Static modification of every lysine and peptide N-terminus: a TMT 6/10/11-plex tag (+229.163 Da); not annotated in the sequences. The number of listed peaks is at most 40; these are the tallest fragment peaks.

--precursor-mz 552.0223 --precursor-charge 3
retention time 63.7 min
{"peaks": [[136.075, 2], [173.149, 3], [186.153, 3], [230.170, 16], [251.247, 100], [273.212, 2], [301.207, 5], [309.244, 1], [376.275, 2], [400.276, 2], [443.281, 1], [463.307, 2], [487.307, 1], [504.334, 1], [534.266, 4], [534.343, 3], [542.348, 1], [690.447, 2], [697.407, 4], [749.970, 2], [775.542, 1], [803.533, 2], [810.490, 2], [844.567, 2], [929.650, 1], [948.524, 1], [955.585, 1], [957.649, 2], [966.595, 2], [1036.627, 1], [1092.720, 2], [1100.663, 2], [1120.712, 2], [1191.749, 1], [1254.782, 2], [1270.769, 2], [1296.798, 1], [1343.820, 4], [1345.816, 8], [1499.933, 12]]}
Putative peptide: AVSKLYASK - very high
Modifications: only the fixed ones
Molecular formula: C68[13C]12H135N14[15N]3O19
Precursor mass error: +1.0 ppm
Matched intensity: 25%
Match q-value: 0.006
Observed mass: 1653.045 Da
Annotated peaks: 376.275 [y1], 463.307 [y2], 534.343 [y3], 697.407 [y4], 810.490 [y5], 1254.782 [y7], 301.207 [b1], 400.276 [b2], 487.307 [b3], 844.567 [b4], 957.649 [b5], 1120.712 [b6], 1191.749 [b7], 273.212 [a1], 929.650 [a5], 1092.720 [a6], 136.075 [imm Y], 230.170 [whole tag]

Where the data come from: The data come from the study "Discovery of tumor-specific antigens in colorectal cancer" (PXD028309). Sample from Homo sapiens. The protease here was trypsin. Measurements were performed with Orbitrap Exploris 480 as the instrument.